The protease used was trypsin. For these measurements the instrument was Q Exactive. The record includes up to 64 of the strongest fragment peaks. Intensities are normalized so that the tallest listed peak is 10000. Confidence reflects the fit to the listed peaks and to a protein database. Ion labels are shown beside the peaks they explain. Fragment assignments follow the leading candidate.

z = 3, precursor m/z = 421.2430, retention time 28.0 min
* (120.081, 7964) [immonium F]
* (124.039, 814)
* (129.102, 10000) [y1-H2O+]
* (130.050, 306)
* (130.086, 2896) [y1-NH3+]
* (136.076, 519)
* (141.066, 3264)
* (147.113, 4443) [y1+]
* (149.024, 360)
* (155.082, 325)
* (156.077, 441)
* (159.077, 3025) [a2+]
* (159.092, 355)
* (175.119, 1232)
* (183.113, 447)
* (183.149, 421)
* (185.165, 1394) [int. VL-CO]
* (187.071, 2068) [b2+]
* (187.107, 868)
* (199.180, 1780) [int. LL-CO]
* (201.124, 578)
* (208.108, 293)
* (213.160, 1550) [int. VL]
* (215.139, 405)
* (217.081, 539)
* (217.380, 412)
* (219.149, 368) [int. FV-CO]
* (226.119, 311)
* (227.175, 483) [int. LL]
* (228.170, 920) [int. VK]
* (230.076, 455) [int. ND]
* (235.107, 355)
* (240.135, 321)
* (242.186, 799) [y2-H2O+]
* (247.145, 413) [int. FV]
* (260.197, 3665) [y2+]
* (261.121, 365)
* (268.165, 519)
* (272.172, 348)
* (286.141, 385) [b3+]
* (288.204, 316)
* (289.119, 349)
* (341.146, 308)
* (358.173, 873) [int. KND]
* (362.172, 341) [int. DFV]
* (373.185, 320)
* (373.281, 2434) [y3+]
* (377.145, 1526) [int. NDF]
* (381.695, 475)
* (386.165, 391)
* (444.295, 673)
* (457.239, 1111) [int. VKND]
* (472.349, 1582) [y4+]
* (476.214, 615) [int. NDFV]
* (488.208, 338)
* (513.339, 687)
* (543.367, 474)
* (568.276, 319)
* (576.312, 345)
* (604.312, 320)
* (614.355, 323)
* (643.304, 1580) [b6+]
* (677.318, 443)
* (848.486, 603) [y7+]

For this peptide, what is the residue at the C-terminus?
K (lysine).

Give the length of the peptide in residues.
Its length is 11 residues.

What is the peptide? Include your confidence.
GEVKNDFVLLK - secure

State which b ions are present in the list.
b2, b3 and b6.